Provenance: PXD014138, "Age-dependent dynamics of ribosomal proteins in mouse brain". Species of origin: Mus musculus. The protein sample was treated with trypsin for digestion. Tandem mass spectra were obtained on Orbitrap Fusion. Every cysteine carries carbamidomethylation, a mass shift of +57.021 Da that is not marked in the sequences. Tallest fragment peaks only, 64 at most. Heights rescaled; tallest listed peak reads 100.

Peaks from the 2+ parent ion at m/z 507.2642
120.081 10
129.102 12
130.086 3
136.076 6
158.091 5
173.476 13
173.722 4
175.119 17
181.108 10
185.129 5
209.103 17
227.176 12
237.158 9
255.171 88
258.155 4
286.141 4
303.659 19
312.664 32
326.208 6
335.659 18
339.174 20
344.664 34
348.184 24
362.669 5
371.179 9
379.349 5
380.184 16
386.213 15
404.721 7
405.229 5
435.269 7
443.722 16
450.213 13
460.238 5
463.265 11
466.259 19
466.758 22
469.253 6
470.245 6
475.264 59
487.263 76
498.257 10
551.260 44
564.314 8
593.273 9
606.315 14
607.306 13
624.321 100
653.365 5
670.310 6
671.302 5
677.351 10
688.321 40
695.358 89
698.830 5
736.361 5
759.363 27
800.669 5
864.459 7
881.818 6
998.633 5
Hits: {"(fo)-IIAHTQM(ox)R": 0.90}
Elemental formula: C42H72N14O13S; Mass error: +1.4 ppm; Bond coverage: 5 of 7; Species: Mus musculus; Neutral mass: 1012.514 Da; Stretches of unproven order: I1-I2, Q6-M7
Matched peaks:
- y_1-NH3, 158.091
- y_1, 175.119
- a_2, 227.176
- b_2-H2O, 237.158
- b_2, 255.171
- y_2-CH4SO, 258.155
- y_5-CH4SO 2+, 312.664
- b_3, 326.208
- y_5-H2O 2+, 335.659
- y_5 2+, 344.664
- y_6-CH4SO 2+, 348.184
- y_6-H2O 2+, 371.179
- y_6 2+, 380.184
- y_3-CH4SO, 386.213
- a_4, 435.269
- y_3, 450.213
- b_4, 463.265
- precursor-CH4SO 2+, 475.264
- y_4-CH4SO, 487.263
- precursor-H2O 2+, 498.257
- y_4, 551.260
- b_5, 564.314
- y_5-CH4SO, 624.321
- y_5-H2O, 670.310
- y_5, 688.321
- y_6-CH4SO, 695.358
- y_6, 759.363